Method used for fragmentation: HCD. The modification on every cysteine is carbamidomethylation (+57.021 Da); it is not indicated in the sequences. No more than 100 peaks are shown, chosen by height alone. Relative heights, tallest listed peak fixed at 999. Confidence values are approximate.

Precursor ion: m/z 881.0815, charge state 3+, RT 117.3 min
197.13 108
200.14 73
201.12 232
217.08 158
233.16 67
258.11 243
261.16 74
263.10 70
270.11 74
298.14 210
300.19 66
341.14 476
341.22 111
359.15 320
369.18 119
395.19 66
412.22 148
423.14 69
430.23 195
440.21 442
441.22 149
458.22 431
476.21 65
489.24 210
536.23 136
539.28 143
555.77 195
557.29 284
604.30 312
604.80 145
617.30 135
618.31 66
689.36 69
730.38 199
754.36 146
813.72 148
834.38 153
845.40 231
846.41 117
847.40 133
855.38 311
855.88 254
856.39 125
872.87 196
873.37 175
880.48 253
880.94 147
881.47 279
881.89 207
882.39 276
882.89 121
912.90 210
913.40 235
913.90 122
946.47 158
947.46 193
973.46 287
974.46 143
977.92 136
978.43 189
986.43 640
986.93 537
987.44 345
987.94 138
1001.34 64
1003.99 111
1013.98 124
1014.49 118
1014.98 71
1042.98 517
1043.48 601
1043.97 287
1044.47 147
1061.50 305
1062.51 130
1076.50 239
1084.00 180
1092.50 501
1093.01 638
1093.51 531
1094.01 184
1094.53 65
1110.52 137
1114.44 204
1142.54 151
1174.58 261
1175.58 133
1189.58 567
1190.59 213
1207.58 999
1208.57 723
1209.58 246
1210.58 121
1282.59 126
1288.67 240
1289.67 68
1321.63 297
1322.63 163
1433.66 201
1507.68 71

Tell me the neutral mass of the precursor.
2640.223 Da = 3 × (m/z − 1.00728).

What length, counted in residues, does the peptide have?
Length: 23 residues.

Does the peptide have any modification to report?
Nope.

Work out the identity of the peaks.
y4 at 489.24 | y5 +Q at 617.30 | y6 +L at 730.38 | y7 +D at 845.40 | y8 +Q at 973.46 | y9 +H at 1110.52 | y9 2+ at 555.77 | y10 +P at 1207.58 | y10 2+ at 604.30 | y11 +N at 1321.63 | y12 +W at 1507.68 | y12 2+ at 754.36 | y14 2+ +SD at 855.38 | y15 2+ +D at 912.90 | y16 2+ +F at 986.43 | y17 2+ +I at 1042.98 | y18 2+ +V at 1092.50 | b3 +AAD at 258.11 | b4 +T at 359.15 | b5 +V at 458.22 | b6 +V at 557.29 | y10-H2O at 1189.58 | y16-NH3 2+ at 977.92 | y18-NH3 2+ at 1084.00 | b4-H2O at 341.14 | b5-H2O at 440.21 | b6-H2O at 539.28 | a5 at 430.23 | internal-TV at 201.12 | internal-DT at 217.08 | internal-IF-CO at 233.16 | internal-IF at 261.16 | internal-FD at 263.10 | internal-TVV at 300.19 | b5-H2O isotope at 441.22 | y10 2+ isotope at 604.80 | y5 isotope at 618.31 | y7 isotope at 846.41 | y14 2+ isotope at 855.88 | y14 2+ 2nd isotope at 856.39 | y15 2+ isotope at 913.40 | y15 2+ 2nd isotope at 913.90 | y8 isotope at 974.46 | y16-NH3 2+ isotope at 978.43 | y16 2+ isotope at 986.93 | y16 2+ 2nd isotope at 987.44 | y16 2+ 3rd isotope at 987.94 | y17 2+ isotope at 1043.48 | y17 2+ 2nd isotope at 1043.97 | y17 2+ 3rd isotope at 1044.47 | y18 2+ isotope at 1093.01 | y18 2+ 2nd isotope at 1093.51 | y18 2+ 3rd isotope at 1094.01 | y10-H2O isotope at 1190.59 | y11 isotope at 1322.63

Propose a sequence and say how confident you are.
{"AADTVVIFDSDWNPHQDLQAQDR": 0.99}

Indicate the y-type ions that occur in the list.
y4, y5, y6, y7, y8, y9, y10, y11, y12, y14, y15, y16, y17 and y18.